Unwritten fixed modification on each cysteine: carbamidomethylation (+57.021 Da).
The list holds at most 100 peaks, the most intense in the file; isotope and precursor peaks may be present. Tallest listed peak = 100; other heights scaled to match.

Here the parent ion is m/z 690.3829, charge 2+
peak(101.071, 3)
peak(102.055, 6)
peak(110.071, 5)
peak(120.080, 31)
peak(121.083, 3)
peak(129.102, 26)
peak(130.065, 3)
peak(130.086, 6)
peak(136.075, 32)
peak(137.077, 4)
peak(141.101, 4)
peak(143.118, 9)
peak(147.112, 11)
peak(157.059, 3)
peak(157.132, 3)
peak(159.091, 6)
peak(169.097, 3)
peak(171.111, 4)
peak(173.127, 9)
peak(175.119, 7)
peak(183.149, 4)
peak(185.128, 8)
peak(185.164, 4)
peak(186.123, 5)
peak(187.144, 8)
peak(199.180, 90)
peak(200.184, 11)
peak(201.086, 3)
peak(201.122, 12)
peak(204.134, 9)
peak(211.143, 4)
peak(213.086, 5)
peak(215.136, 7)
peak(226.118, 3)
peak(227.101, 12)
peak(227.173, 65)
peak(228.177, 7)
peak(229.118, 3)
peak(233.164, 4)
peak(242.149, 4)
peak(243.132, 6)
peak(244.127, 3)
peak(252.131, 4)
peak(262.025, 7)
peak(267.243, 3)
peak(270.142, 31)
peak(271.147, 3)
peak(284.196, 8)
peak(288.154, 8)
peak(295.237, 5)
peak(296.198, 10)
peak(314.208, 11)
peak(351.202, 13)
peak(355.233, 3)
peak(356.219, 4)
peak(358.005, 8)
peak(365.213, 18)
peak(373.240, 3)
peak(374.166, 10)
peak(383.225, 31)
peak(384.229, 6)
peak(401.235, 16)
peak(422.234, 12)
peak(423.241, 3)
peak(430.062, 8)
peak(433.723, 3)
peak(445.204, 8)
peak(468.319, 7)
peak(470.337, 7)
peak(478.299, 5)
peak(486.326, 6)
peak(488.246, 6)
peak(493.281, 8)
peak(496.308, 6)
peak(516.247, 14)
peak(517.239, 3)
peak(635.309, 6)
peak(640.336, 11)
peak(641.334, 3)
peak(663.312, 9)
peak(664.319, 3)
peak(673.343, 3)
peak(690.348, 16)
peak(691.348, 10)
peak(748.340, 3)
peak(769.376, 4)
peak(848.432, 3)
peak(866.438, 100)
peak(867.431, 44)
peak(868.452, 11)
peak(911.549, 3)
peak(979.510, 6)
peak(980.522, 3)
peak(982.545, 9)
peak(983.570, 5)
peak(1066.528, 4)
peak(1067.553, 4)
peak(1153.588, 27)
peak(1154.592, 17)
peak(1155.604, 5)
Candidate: LLSSIPEFAAFGK
Confidence in the match: high, 99%
Also possible: -
PTMs: none | Theoretical neutral mass: 1378.7497 Da | Precursor mass error: +1.2 ppm | Explained intensity: 65% | Backbone bonds with an ion: 11 of 12 | Organism: Arabidopsis thaliana | Measured neutral mass: 1378.751 Da | Order not shown by the fragments: none
Peak labels: 102.055 = imm(E); 120.080 = imm(F); 121.083 = imm(F) 13C; 129.102 = y1-H2O; 130.086 = y1-NH3; 147.112 = y1; 173.127 = internal LS-CO; 183.149 = internal IP-CO; 186.123 = y2-H2O; 199.180 = a2; 200.184 = a2 13C; 201.122 = internal LS; 204.134 = y2; 211.143 = internal IP; 227.101 = internal PE; 227.173 = b2; 228.177 = b2 13C; 270.142 = internal LSS-H2O; 271.147 = internal LSS-H2O 13C; 288.154 = internal LSS; 296.198 = b3-H2O; 314.208 = b3; 351.202 = y3; 373.240 = a4; 374.166 = internal PEF; 383.225 = b4-H2O; 384.229 = b4-H2O 13C; 401.235 = b4; 422.234 = y4; 423.241 = y4 13C; 433.723 = y8^2; 445.204 = internal PEFA; 493.281 = y5; 496.308 = b5-H2O; 640.336 = y6; 641.334 = y6 13C; 663.312 = internal PEFAAF; 664.319 = internal PEFAAF 13C; 769.376 = y7; 848.432 = y8-H2O; 866.438 = y8; 979.510 = y9; 980.522 = y9 13C; 1153.588 = y11; 1154.592 = y11 13C; 1155.604 = y11 13C2

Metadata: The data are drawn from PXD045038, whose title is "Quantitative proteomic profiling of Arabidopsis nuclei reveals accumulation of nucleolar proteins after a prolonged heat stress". The sample was sourced from Arabidopsis thaliana. Conditions of this sample: strain: Col-0; material: seedling nuclei; time: 15-day-old seedlings; medium: MS medium with 1% sucrose; extract: nuclear protein extract. Cleavage enzyme: trypsin. Acquisition was done on Q Exactive Plus.